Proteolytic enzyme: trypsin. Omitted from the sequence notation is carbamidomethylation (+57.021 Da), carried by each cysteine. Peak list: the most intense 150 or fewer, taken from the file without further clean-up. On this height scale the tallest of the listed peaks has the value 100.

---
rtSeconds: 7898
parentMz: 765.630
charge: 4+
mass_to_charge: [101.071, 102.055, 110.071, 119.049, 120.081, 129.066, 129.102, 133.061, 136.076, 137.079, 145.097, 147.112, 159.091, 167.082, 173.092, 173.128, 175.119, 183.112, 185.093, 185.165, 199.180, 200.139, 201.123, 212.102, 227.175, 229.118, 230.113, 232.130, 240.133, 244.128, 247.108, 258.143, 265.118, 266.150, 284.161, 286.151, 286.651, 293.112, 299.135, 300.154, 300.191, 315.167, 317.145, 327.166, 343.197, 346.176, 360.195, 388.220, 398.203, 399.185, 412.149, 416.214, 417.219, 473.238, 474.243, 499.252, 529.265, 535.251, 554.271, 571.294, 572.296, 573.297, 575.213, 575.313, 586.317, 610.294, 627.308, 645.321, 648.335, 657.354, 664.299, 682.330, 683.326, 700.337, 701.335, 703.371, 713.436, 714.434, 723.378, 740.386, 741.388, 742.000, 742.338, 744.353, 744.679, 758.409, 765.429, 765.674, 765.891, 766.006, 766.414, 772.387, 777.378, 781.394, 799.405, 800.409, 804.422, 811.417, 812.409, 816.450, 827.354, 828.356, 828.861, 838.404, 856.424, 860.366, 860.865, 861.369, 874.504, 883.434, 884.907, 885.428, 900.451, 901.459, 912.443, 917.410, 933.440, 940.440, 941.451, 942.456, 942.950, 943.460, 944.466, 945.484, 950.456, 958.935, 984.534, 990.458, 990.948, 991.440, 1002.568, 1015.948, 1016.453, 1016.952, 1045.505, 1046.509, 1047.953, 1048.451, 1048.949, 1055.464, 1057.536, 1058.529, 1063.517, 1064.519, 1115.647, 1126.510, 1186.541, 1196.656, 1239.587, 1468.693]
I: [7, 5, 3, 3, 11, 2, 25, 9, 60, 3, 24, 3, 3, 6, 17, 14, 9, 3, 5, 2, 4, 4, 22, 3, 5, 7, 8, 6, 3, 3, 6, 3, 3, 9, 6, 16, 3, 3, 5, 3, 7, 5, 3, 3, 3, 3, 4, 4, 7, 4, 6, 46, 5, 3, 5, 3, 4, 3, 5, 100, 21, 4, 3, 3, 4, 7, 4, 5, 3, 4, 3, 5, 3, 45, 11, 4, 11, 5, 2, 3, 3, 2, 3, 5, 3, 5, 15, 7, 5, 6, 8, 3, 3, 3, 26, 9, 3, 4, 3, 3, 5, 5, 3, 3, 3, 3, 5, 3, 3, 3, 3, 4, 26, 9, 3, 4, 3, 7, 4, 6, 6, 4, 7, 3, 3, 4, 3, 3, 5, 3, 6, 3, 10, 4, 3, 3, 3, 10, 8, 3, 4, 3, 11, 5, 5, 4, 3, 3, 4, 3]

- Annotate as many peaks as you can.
  m/z 101.07: Q immonium
m/z 102.06: E immonium
m/z 136.08: Y immonium
m/z 137.08: Y immonium M+1
m/z 145.10: a2+
m/z 173.09: b2+
m/z 173.13: internal VT-CO
m/z 175.12: y1+
m/z 183.11: internal VT-H2O
m/z 201.12: internal VT
m/z 212.10: internal PN
m/z 229.12: internal DI
m/z 230.11: internal TQ
m/z 232.13: a3+
m/z 240.13: internal EK-H2O
m/z 244.13: internal SGV
m/z 247.11: internal YT-H2O
m/z 258.14: internal EK
m/z 265.12: internal YT
m/z 286.15: y5++
m/z 286.65: y5++ M+1
m/z 293.11: internal YE
m/z 299.14: b4-H2O+
m/z 300.15: internal LAD
m/z 315.17: internal ASGV
m/z 317.15: b4+
m/z 343.20: internal TQL
m/z 360.20: y3+
m/z 388.22: a5+
m/z 398.20: b5-H2O+
m/z 416.21: b5+
m/z 417.22: b5+ M+1
m/z 474.24: y4+
m/z 499.25: b6-H2O+
m/z 535.25: internal KYQD
m/z 554.27: y5-NH3+
m/z 571.29: y5+
m/z 572.30: y5+ M+1
m/z 573.30: y5+ M+2
m/z 627.31: b7-H2O+
m/z 645.32: b7+
m/z 682.33: y6-H2O+
m/z 700.34: y6+
m/z 701.34: y6+ M+1
m/z 740.39: b8-H2O+
m/z 741.39: b8-H2O+ M+1
m/z 744.35: y18+++
m/z 758.41: b8+
m/z 781.39: y7-H2O+
m/z 799.41: y7+
m/z 800.41: y7+ M+1
m/z 812.41: b9-NH3+
m/z 883.43: y8-NH3+
m/z 900.45: y8+
m/z 901.46: y8+ M+1
m/z 942.46: b17++
m/z 942.95: b17++ M+1
m/z 943.46: b17++ M+2
m/z 944.47: b10+
m/z 1045.51: y9-H2O+
m/z 1046.51: y9-H2O+ M+1
m/z 1063.52: y9+
m/z 1064.52: y9+ M+1

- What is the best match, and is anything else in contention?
  TASGVTQLADIYEKYQDLYTVEPNNAR
How sure: very high

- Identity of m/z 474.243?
  m/z 474.243 = y4+; the last 4 residues (NNAR), charge 1+.

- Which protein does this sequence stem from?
  Voltage-dependent calcium channel subunit alpha-2/delta-1 (Cacna2d1, O08532), residues 50 to 76.

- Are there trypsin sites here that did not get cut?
  After K14; 1 in total.